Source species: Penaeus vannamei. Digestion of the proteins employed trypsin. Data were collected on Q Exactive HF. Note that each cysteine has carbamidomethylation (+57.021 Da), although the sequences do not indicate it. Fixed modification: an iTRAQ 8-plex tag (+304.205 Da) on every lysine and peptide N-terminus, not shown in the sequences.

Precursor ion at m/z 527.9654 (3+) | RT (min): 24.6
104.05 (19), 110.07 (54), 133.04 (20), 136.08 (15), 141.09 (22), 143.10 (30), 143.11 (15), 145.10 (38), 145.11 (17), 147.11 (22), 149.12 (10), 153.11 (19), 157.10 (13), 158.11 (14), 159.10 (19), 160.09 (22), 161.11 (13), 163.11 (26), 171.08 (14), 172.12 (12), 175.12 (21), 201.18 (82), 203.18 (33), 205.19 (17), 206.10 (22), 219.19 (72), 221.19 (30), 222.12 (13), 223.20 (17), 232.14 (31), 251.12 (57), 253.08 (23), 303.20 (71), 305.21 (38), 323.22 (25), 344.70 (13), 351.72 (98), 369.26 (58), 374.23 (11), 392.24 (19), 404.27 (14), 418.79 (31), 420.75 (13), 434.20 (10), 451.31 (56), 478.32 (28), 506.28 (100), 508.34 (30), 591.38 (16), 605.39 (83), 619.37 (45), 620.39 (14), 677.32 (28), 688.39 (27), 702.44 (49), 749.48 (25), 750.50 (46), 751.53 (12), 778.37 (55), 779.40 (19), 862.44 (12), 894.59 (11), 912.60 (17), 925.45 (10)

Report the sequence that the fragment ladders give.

The precursor ion at m/z 527.9654 carries charge 3+, so its neutral mass is 1580.874 Da.

The y-ion series, read from the C-terminus, with a start of 19.018 (water plus a proton):
y1 451.31: +432.29 = K(+304.21)
y2 508.34: +57.03 = G
y3 605.39: +97.05 = P
y4 702.44: +97.05 = P
Remaining mass between the last y ion and MH+: 879.44 = a stretch of undetermined residues

b-ion series, N-terminus onward, starting at 1.007 (a proton):
b1 392.24: +391.23 = S with the terminal +304.21
b2 506.28: +114.04 = N
b3 619.37: +113.09 = L/I
b4 779.40: +160.03 = C(+57.02)

The complement of y 702.44 lies 101.05 from b 779.40: T

The peptide matched here is SNICTPPGK; its mass is calculated as 1580.881 Da. Note that the steps do not separate L from I.

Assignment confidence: almost certain, 99%
Peak identities: 451.31: y1; 508.34: y2; 605.39: y3; 303.20: y3++; 702.44: y4; 351.72: y4++; 392.24: b1; 506.28: b2; 619.37: b3; 779.40: b4; 862.44: b5-H2O; 591.38: a3; 133.04: immonium C(cam)